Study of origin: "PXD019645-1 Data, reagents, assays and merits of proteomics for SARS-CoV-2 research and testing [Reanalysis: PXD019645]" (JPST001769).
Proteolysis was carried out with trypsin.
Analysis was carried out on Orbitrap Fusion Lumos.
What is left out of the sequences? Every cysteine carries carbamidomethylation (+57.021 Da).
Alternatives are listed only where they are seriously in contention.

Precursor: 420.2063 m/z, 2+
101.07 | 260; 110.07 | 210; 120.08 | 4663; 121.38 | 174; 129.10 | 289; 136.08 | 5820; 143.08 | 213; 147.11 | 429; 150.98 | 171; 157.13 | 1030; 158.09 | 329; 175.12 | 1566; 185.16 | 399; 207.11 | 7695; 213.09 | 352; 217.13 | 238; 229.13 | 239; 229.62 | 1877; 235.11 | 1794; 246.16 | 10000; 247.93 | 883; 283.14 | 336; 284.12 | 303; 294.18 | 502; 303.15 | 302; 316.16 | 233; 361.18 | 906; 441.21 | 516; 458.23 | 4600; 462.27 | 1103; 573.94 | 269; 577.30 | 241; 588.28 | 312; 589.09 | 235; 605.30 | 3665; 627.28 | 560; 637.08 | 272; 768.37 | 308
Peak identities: y1+ 175.12 | y2+ 246.16 | y3+ 361.18 | y4+ 458.23 | y4++ 229.62 | y5+ 605.30 | y5++ 303.15 | y6+ 768.37 | b2+ 235.11 | y1-NH3+ 158.09 | y2-NH3+ 229.13 | y4-NH3+ 441.21 | y5-NH3+ 588.28 | a2+ 207.11 | internal-PD 213.09 | internal-PDA 284.12 | imm(F) 120.08 | imm(Y) 136.08
What it could be:
1) AYFPDAR, 99%
Modifications: none; Calculated monoisotopic mass: 838.3974 Da; Mass error: +0.8 ppm; Bond coverage: 6 of 6; Stretches of unproven order: none